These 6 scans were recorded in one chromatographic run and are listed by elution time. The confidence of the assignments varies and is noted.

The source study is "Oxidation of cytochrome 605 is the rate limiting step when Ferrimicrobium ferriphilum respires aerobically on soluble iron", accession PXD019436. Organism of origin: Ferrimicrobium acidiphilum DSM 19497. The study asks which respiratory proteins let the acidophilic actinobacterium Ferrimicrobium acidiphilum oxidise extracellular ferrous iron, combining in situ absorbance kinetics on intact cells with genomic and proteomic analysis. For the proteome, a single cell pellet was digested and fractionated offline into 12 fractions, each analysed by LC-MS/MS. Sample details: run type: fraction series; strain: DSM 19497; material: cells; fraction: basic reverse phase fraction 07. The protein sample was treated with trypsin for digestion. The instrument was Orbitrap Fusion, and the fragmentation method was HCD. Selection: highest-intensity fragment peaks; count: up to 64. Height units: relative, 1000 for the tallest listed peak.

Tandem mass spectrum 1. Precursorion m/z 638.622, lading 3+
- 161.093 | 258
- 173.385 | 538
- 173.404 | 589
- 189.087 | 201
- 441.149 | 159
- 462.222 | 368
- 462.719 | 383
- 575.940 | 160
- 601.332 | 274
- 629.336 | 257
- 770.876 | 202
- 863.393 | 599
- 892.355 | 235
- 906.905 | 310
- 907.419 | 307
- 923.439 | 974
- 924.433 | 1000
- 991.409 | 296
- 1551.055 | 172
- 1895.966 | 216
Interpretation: TSADNQ[Deamidated]HHVPTWNYSR [0.45]; or TSADN[Deamidated]QHHVPTWNYSR [0.40]
These differ only in where the modification sits.
Species: Ferrimicrobium acidiphilum
Fragment assignments, taking the likeliest candidate:
- a2, 161.093
- b2, 189.087
- y7²⁺, 462.222
- y14²⁺, 863.393
- b8, 892.355
- y15²⁺, 906.905
- y7, 923.439

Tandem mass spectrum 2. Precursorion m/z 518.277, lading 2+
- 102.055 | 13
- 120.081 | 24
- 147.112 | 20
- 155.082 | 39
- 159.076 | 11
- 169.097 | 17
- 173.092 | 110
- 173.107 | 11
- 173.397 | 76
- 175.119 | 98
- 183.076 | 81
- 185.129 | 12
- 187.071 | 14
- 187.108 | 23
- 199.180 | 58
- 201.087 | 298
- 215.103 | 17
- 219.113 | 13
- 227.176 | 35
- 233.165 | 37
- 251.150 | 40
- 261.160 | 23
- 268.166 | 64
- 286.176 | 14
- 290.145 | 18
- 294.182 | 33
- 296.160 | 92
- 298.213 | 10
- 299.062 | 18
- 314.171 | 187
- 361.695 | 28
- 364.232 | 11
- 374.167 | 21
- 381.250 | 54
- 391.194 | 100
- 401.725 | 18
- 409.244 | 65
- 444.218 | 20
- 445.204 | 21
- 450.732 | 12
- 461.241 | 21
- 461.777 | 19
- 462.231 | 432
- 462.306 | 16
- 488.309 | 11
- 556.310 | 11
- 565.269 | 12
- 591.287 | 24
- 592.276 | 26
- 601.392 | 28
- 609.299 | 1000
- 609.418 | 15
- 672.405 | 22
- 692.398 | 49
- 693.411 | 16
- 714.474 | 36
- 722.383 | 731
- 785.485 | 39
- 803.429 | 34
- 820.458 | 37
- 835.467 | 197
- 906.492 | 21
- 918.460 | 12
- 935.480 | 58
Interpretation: Q[Deamidated]AILFATDR [0.99]
Modifications: deamidation on Q1
Chemical formula: C46H74N12O15
Theoretical neutral mass: 1034.5397 Da
Species: Ferrimicrobium acidiphilum
Fragment assignments:
- a1, 102.055
- immonium F, 120.081
- a2, 173.092
- y1, 175.119
- b2-H2O, 183.076
- AI internal, 185.129
- IL-CO internal, 199.180
- b2, 201.087
- FA internal, 219.113
- IL internal, 227.176
- LF-CO internal, 233.165
- LF internal, 261.160
- a3, 286.176
- y2, 290.145
- b3-H2O, 296.160
- AIL internal, 298.213
- b3, 314.171
- y6²⁺, 361.695
- y3-NH3, 374.167
- y3, 391.194
- b4-H2O, 409.244
- y4-H2O, 444.218
- y4-NH3, 445.204
- y4, 462.231
- b5-H2O, 556.310
- y5-H2O, 591.287
- y5-NH3, 592.276
- y5, 609.299
- y6, 722.383
- y7, 835.467

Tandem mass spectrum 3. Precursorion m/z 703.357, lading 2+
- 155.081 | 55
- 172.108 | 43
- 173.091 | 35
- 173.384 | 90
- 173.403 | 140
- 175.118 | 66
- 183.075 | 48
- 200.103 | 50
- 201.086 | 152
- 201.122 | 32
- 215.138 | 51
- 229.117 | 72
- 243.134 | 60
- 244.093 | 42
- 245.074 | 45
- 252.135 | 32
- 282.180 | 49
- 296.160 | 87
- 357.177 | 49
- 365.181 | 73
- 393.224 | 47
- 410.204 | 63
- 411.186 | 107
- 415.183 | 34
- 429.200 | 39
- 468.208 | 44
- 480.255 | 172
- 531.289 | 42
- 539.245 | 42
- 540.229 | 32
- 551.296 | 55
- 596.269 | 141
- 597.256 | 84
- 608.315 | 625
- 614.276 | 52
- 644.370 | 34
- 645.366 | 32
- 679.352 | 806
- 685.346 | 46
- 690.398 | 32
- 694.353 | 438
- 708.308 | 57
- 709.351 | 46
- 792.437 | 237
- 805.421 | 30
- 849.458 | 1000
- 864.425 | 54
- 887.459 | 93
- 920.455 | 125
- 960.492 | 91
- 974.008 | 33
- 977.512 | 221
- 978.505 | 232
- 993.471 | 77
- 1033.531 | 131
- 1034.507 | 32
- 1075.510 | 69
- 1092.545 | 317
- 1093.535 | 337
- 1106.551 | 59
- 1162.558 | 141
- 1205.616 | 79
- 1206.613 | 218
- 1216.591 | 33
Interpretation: Q[Deamidated]ALDQGLAGASAFR [0.80]; or QALDQ[Deamidated]GLAGASAFR [0.20]
These differ only in where the modification sits.
Species: Ferrimicrobium acidiphilum
Fragment assignments, taking the likeliest candidate:
- a2, 173.091
- y1, 175.118
- b2-H2O, 183.075
- AGA internal, 200.103
- b2, 201.086
- LD-CO internal, 201.122
- LD internal, 229.117
- DQ internal, 244.093
- b3-H2O, 296.160
- LDQ internal, 357.177
- y3, 393.224
- b4-H2O, 411.186
- b4, 429.200
- y4, 480.255
- b5-H2O, 539.245
- b5-NH3, 540.229
- y5, 551.296
- b6-H2O, 596.269
- b6-NH3, 597.256
- y6, 608.315
- b6, 614.276
- y7, 679.352
- p-H2O²⁺, 694.353
- b7-H2O, 709.351
- y8, 792.437
- y9, 849.458
- y10-NH3, 960.492
- y10, 977.512
- y11-NH3, 1075.510
- y11, 1092.545
- y12, 1205.616

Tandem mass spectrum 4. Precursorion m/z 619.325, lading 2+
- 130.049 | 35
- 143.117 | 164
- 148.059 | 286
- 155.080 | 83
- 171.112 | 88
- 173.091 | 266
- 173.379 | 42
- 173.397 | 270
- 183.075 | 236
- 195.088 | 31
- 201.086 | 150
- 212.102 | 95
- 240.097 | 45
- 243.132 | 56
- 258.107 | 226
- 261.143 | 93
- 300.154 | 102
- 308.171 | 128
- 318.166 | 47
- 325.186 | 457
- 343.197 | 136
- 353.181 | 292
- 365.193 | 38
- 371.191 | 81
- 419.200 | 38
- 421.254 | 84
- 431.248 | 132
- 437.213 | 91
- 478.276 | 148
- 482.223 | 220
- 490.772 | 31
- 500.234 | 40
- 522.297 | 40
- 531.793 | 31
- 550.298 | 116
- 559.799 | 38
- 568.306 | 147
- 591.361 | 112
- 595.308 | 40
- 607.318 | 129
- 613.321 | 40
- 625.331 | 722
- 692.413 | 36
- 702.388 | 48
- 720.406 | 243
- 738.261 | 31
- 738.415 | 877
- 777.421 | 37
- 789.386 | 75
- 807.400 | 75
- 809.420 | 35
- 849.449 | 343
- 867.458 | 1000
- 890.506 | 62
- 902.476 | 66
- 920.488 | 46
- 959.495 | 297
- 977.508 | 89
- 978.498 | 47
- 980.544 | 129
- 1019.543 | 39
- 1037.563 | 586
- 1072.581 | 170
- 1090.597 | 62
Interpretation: EAGLELGHIGLE [0.99]
Modifications: none
Chemical formula: C54H88N14O19
Theoretical neutral mass: 1236.6350 Da
Species: Ferrimicrobium acidiphilum
Fragment assignments:
- y1-H2O, 130.049
- GL-CO internal, 143.117
- y1, 148.059
- GL internal, 171.112
- a2, 173.091
- b2-H2O, 183.075
- GH internal, 195.088
- b2, 201.086
- b3-H2O, 240.097
- y2-H2O, 243.132
- b3, 258.107
- y2, 261.143
- y3-H2O, 300.154
- LGH internal, 308.171
- y3, 318.166
- a4, 343.197
- b4-H2O, 353.181
- GHIG internal, 365.193
- b4, 371.191
- LGHI internal, 421.254
- y4, 431.248
- ELGH internal, 437.213
- b5-H2O, 482.223
- y9²⁺, 490.772
- b5, 500.234
- y5-H2O, 550.298
- y5, 568.306
- b6-H2O, 595.308
- y6-H2O, 607.318
- b6, 613.321
- y6, 625.331
- y7-H2O, 720.406
- y7, 738.415
- b8-H2O, 789.386
- b8, 807.400
- y8-H2O, 849.449
- y8, 867.458
- b9-H2O, 902.476
- b9, 920.488
- b10-H2O, 959.495
- b10, 977.508
- y9, 980.544
- y10-H2O, 1019.543
- y10, 1037.563
- b11-H2O, 1072.581
- b11, 1090.597

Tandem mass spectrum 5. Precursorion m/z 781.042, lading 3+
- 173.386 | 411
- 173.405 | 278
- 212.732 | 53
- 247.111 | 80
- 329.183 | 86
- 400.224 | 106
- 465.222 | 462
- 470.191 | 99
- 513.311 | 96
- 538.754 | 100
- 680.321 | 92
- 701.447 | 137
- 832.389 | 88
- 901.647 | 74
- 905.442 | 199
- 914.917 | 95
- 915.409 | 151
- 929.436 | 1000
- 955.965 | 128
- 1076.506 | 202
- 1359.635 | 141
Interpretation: INTIAPENEPWFPGDEQVER [0.90]
Modifications: none
Chemical formula: C104H153N27O35
Theoretical neutral mass: 2340.1022 Da
Species: Ferrimicrobium acidiphilum
Fragment assignments:
- b3, 329.183
- NTIA internal, 400.224
- y8²⁺, 465.222
- PENE internal, 470.191
- b5, 513.311
- y9²⁺, 538.754
- y11²⁺, 680.321
- y7, 832.389
- y15²⁺, 914.917
- y8, 929.436
- y9, 1076.506
- y11, 1359.635

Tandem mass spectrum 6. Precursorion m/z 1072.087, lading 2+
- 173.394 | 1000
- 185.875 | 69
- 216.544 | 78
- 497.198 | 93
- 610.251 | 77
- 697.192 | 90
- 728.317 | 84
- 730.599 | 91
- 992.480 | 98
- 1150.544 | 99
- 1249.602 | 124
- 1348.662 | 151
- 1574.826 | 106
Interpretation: LNELVLLVVSAFDPSLEQ[Deamidated]R [0.80]
Fragment assignments:
- y8, 992.480
- y10, 1150.544
- y11, 1249.602
- y12, 1348.662
- y14, 1574.826